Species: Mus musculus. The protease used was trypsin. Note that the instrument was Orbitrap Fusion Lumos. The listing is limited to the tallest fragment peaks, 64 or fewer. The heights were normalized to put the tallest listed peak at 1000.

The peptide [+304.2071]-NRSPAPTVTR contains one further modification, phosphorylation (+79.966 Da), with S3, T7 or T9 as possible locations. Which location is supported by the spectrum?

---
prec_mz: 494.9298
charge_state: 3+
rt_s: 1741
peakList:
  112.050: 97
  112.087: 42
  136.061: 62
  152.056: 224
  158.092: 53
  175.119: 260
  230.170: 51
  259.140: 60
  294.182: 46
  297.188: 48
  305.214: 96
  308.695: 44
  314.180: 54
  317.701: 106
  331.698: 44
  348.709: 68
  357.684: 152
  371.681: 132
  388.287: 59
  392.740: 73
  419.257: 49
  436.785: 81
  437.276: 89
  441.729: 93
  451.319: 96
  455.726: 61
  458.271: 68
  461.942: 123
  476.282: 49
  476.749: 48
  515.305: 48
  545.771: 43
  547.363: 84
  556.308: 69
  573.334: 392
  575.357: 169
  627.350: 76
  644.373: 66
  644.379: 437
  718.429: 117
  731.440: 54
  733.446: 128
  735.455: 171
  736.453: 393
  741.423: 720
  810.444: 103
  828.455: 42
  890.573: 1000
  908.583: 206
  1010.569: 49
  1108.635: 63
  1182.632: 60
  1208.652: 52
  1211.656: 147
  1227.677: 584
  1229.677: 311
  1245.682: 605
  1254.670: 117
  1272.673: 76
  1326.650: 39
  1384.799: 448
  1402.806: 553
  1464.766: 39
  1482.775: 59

The modification lies on S3, hence [+304.2071]-NRS[+79.9663]PAPTVTR. What is seen for b3++ at 371.681, y5 at 573.334 and y6 at 644.373 fits S3 and does not fit T7. Placement on S3 fits b3++ at 371.681, y5 at 573.334 and y6 at 644.373; placement on T9 does not.

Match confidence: 99%
Identified fragments:
- 175.119: y1
- 476.282: y4
- 573.334: y5
- 644.373: y6
- 741.423: y7
- 419.257: b1
- 575.357: b2
- 371.681: b3++
- 455.726: b5++
- 158.092: y1-NH3
- 259.140: y2-NH3
- 458.271: y4-H2O
- 556.308: y5-NH3
- 627.350: y6-NH3
- 314.180: y6-NH3++
- 810.444: y8-H3PO4
- 644.379: b3-H3PO4
- 1010.569: b7-H3PO4
- 545.771: b7-H2O++
- 547.363: a2
- 1482.775: parent
- 112.087: R-NH3 immonium
- 305.214: whole tag